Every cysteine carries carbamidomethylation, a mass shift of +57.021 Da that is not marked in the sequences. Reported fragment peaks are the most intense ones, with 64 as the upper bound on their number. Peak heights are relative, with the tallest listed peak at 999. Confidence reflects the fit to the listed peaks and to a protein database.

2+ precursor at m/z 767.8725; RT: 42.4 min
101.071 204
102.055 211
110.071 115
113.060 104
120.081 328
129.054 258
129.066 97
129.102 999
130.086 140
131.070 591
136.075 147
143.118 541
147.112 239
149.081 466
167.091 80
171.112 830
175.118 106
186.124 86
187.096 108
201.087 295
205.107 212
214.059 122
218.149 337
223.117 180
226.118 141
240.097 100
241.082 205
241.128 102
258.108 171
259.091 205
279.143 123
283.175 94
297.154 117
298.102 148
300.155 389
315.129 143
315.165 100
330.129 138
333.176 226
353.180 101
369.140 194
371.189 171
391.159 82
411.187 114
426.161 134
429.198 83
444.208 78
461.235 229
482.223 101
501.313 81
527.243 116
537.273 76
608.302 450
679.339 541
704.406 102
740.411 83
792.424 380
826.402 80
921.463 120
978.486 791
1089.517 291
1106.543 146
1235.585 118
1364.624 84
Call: VAEEQGELAFQDAK
Estimated confidence: 99%
Next best: none in contention
Mods: none
Calculated mass: 1533.7311 Da
Error: -0.4 ppm
Explained intensity: 68%
Bond coverage: 12 of 13
Source protein: Keratin, type II cytoskeletal 80 (Krt80, Q0VBK2)
Protein positions: 329-342
Protein's organism: Mus musculus
Measured neutral mass: 1533.730 Da
Residues whose order the peaks leave open: V1-A2
Interpreted peaks: 101.071 immonium Q; 102.055 immonium E; 120.081 immonium F; 129.102 y1-H2O; 130.086 y1-NH3; 143.118 a2; 147.112 y1; 171.112 b2; 201.087 int. AE; 218.149 y2; 240.097 int. EQ-H2O; 241.082 int. EE-H2O; 258.108 int. EQ; 259.091 int. EE; 300.155 b3; 315.129 int. EQG; 315.165 y3-H2O; 330.129 int. AEE; 333.176 y3; 371.189 int. GELA; 391.159 int. FQD; 411.187 b4-H2O; 429.198 b4; 444.208 y4-NH3; 461.235 y4; 608.302 y5; 679.339 y6; 792.424 y7; 921.463 y8; 978.486 y9; 1089.517 y10-NH3; 1106.543 y10; 1235.585 y11; 1364.624 y12

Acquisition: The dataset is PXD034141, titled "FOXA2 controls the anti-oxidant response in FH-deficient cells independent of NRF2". The sample material stems from Mus musculus. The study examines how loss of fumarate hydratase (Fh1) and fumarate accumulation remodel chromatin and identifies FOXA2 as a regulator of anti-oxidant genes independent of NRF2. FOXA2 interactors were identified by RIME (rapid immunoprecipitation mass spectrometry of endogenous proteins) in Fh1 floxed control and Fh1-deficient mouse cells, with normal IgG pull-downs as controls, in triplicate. Experimental condition: strain: Fh1-/- clone 1 cell line; material: cells; genotype: Fh1 knockout; time: 48 hours culture; extract: RIME immunoprecipitation, on-bead tryptic digest. Digestion of the proteins employed trypsin. Fragmentation: HCD; instrument: Q Exactive HF.